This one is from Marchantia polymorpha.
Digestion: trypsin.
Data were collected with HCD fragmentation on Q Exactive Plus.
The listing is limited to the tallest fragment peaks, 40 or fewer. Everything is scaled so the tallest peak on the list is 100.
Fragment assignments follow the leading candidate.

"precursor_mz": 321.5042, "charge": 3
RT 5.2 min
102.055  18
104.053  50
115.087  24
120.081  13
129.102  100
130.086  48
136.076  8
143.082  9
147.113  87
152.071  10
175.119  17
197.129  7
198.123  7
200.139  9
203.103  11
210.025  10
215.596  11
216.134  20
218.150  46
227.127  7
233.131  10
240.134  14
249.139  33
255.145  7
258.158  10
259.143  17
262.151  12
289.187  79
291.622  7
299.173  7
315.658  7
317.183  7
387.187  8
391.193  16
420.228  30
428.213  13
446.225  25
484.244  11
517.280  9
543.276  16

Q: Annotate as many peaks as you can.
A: 147.113 (y1 +K); 218.150 (y2 +A); 289.187 (y3 +A); 420.228 (y4 +M); 517.280 (y5 +P); 259.143 (y5++); 216.134 (b2 +SK); 317.183 (b3 +T); 446.225 (b4 +E); 543.276 (b5 +P); 129.102 (y1-H2O); 130.086 (y1-NH3); 200.139 (y2-H2O); 198.123 (b2-H2O); 299.173 (b3-H2O); 428.213 (b4-H2O); 115.087 (int AA-CO); 143.082 (int AA); 102.055 (immonium E); 104.053 (immonium M)

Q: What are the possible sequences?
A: SKTEPMAAK, probability 99%